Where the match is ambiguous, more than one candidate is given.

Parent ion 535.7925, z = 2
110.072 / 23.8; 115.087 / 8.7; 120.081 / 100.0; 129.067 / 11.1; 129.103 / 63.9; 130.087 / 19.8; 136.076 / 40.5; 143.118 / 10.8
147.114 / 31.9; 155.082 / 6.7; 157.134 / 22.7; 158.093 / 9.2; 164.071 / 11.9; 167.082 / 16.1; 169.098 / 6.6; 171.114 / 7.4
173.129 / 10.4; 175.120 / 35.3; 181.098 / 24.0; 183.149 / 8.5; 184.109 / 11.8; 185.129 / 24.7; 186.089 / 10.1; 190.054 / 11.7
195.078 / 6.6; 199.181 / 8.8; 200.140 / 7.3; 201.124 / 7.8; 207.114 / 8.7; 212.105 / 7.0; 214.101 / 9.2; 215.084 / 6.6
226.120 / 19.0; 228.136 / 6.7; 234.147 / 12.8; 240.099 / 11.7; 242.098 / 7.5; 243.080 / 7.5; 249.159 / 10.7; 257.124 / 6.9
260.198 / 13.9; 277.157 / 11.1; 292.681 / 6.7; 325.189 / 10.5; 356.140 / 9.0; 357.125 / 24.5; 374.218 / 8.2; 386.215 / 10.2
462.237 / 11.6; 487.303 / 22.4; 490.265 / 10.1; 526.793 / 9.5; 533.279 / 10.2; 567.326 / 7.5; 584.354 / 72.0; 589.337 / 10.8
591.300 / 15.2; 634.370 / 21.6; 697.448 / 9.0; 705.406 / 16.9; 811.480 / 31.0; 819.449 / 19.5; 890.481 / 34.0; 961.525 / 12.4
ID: QMNLPALQR
Posterior probability: 0.99
Modified residues: none
Chemical formula: C45H79N15O13S
Bonds covered: 5 of 8
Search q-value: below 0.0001
Neutral mass: 1069.570 Da
Residues the ladder does not order: Q1-M2, A6-Q8
Assigned peaks: {"175.120": "y1 +R", "487.303": "y4 +ALQ", "584.354": "y5 +P", "292.681": "y5 2+", "697.448": "y6 +L", "811.480": "y7 +N", "158.093": "y1-NH3", "567.326": "y5-NH3", "242.098": "b2-H2O", "243.080": "b2-NH3", "356.140": "b3-H2O", "357.125": "b3-NH3", "526.793": "precursor-H2O 2+", "325.189": "NLP internal"}

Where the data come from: The enzyme used for digestion was trypsin. The fragments were produced by HCD.